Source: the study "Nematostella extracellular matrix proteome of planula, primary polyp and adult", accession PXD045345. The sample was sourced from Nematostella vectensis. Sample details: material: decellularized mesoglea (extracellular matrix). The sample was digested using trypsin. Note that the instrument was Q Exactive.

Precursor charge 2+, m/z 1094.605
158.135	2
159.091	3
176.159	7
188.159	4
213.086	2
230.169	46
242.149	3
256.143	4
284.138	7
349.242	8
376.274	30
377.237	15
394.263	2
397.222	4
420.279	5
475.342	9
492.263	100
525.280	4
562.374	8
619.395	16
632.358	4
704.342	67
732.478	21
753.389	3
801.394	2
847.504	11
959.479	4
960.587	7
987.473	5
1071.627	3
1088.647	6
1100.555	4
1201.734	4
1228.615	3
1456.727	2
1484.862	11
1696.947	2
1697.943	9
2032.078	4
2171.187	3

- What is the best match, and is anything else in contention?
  {"(+229.16)-FDPDPWLQIDLGSVK(+229.16)": "99%"}

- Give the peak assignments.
  immonium W at 159.091; DP internal at 213.086; tag ion at 230.169; LQ internal at 242.149; PW-CO internal at 256.143; PW internal at 284.138; a1 at 349.242; y1 at 376.274; b1 at 377.237; PWL internal at 397.222; y2 at 475.342; b2 at 492.263; PWLQ internal at 525.280; y3 at 562.374; y4 at 619.395; b4 at 704.342; y5 at 732.478; PWLQID internal at 753.389; b5 at 801.394; y6 at 847.504; a6 at 959.479; y7 at 960.587; b6 at 987.473; y8-NH3 at 1071.627; y8 at 1088.647; b7 at 1100.555; y9 at 1201.734; b8 at 1228.615; b10 at 1456.727; y11 at 1484.862; y13 at 1696.947

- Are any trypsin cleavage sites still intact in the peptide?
  None present.

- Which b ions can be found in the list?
  b1, b2, b4, b5, b6, b7, b8 and b10.